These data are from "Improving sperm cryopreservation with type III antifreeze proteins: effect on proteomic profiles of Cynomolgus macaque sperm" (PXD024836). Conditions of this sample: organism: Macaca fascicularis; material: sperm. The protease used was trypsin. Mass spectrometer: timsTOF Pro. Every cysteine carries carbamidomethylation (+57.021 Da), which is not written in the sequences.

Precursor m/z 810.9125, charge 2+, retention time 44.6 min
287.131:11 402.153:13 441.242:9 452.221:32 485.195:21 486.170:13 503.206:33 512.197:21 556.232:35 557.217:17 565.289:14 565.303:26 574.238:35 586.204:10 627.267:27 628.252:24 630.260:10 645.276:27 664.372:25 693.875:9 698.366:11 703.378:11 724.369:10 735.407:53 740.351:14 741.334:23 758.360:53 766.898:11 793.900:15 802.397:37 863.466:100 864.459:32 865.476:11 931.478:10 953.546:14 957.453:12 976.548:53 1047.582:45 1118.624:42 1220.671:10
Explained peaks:
452.221: y(3) +YNR
565.303: y(4) +L
664.372: y(5) +V
735.407: y(6) +A
863.466: y(7) +Q
976.548: y(8) +I
1047.582: y(9) +A
1118.624: y(10) +A
402.153: b(4)
503.206: b(5) +T
574.238: b(6) +A
645.276: b(7) +A
758.360: b(8) +I
957.453: b(10) +QA
693.875: y(13)-H2O²⁺
485.195: b(5)-H2O
556.232: b(6)-H2O
557.217: b(6)-NH3
627.267: b(7)-H2O
628.252: b(7)-NH3
740.351: b(8)-H2O
741.334: b(8)-NH3
802.397: parent-NH3²⁺
287.131: int(ANT)
Top hit: TDANTAAIQAVLYNR, probability 99%
Modifications: none
Formula: C69H113N21O24
Calculated mass: 1619.8267 Da
Precursor mass error: -10.0 ppm
Share of listed intensity explained: 78%
Cleavages seen: 9 of 14
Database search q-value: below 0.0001